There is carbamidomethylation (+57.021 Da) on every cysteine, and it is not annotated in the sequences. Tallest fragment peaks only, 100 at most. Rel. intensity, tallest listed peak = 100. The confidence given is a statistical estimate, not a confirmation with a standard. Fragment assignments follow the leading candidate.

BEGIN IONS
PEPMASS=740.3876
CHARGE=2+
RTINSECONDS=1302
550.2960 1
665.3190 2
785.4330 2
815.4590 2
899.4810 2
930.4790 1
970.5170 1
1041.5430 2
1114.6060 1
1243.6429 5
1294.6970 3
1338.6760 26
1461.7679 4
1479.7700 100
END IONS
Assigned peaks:
  1479.7700 precursor
  1243.6429 y11
  815.4590 y7
  665.3190 b6
  930.4790 y8
  1114.6060 y10
  550.2960 b5
Candidate: HVEAIDGLQEQIK (highly likely)
Modified residues: none
Elemental formula: C64H106N18O22
Monoisotopic mass: 1478.7729 Da
Bond coverage: 4 of 12
Species: Periconia digitata
Residues whose order the peaks leave open: H1-V2, A4-I5, G7-K13

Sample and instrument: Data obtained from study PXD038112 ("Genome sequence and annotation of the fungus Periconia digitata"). Origin (species): Periconia digitata. Sample conditions: strain: Y3 (CNCM I-4278); material: mycelium. The proteins underwent trypsin digestion. Mass spectrometer: timsTOF Pro.